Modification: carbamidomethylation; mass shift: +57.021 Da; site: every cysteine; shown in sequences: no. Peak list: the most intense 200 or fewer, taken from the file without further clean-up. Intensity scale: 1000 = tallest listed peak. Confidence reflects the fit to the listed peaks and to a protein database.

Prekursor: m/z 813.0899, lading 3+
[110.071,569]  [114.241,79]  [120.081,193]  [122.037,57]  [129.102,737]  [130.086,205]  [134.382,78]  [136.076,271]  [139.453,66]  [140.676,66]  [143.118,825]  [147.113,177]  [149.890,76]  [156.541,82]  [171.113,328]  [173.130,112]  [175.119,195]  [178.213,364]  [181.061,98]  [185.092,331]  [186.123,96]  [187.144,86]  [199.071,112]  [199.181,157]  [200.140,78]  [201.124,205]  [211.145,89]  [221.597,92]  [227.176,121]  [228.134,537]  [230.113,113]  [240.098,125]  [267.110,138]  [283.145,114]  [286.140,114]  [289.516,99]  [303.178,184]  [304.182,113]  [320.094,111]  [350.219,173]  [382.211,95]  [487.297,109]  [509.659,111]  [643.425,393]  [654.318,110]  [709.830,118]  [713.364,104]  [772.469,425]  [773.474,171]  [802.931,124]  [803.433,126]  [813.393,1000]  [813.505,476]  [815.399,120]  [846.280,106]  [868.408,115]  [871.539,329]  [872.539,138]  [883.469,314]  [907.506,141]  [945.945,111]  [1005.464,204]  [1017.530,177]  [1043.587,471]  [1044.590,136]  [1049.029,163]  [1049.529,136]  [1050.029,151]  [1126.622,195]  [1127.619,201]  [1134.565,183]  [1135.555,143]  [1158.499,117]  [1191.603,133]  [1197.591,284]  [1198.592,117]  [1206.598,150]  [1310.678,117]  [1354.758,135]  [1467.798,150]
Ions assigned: no assignments
Possible identities: unknown
Observed mass: 2436.248 Da

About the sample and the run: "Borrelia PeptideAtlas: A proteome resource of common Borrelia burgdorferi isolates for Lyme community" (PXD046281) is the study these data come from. The sample material stems from Borreliella burgdorferi.